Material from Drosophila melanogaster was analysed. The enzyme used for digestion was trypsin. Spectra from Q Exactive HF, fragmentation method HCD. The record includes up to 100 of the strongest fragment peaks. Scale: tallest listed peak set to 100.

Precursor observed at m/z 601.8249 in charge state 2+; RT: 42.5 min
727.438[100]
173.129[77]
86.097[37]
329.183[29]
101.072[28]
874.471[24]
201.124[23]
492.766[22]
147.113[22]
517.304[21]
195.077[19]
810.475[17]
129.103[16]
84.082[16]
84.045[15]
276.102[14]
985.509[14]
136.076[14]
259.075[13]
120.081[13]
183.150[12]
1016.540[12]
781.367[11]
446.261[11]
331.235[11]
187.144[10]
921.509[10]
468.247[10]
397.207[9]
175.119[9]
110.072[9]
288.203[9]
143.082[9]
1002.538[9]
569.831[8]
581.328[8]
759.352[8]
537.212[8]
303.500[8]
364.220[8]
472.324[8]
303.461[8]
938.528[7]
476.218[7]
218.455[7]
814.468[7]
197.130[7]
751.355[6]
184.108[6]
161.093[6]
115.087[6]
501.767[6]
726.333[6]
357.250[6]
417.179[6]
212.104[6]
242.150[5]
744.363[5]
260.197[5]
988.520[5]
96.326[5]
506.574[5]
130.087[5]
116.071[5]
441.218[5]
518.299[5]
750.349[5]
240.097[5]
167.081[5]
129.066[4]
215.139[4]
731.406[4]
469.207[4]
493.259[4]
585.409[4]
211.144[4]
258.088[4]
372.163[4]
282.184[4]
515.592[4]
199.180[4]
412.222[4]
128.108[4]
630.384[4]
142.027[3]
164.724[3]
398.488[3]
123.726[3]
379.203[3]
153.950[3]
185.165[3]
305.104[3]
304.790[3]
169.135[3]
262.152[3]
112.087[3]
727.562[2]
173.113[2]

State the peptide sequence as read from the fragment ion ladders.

For precursor m/z 601.8249 and charge 2+: neutral mass 1201.635 Da.

For the y series, read from the C-terminus and start from water plus a proton (19.018):
y1 147.113: +128.095 = K
y2 260.197: +113.084 = L/I
y3 331.235: +71.038 = A
y4 446.261: +115.026 = D
y5 517.304: +71.043 = A
y6 630.384: +113.080 = L/I
y7 727.438: +97.054 = P
y8 874.471: +147.033 = M(+15.99)
y9 1002.538: +128.067 = Q
Taking the last y ion from MH+ leaves 200.10 = a gap that fits L/I + S, or T + V (order open)

b series, N-terminal end first, starting from the mass of a proton (1.007):
b2 201.124: +200.117 = a gap that fits L/I + S, or T + V (order open)
b3 329.183: +128.059 = Q
b4 476.218: +147.035 = M(+15.99)

That gives {200.117}QM(ox)PLADALK; these steps do not settle the rest. Leu and Ile weigh the same, so both are written L.

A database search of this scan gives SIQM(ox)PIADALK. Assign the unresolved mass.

SI accounts for the 200.117 gap (calc. 200.116).
The whole peptide comes to 1201.638 Da, against 1201.635 measured.

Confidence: almost certain
Peak annotations:
84.045: imm. Q-NH3
84.082: imm. K-NH3
86.097: imm. L/I
101.072: imm. Q
129.103: y1-H2O
130.087: y1-NH3
147.113: y1
173.129: a2
183.150: internal PI-CO
201.124: b2
211.144: internal PI
242.150: internal IQ
260.197: y2
276.102: internal QM(ox)
282.184: internal PIA
329.183: b3
331.235: y3
364.220: y7^2
397.207: internal PIAD
412.222: b4-CH4SO
446.261: y4
468.247: internal PIADA
476.218: b4
492.766: y9-H2O^2
493.259: y9-NH3^2
501.767: y9^2
517.304: y5
569.831: prec-CH4SO^2
581.328: internal PIADAL
630.384: y6
727.438: y7
810.475: y8-CH4SO
874.471: y8
938.528: y9-CH4SO
985.509: y9-NH3
1002.538: y9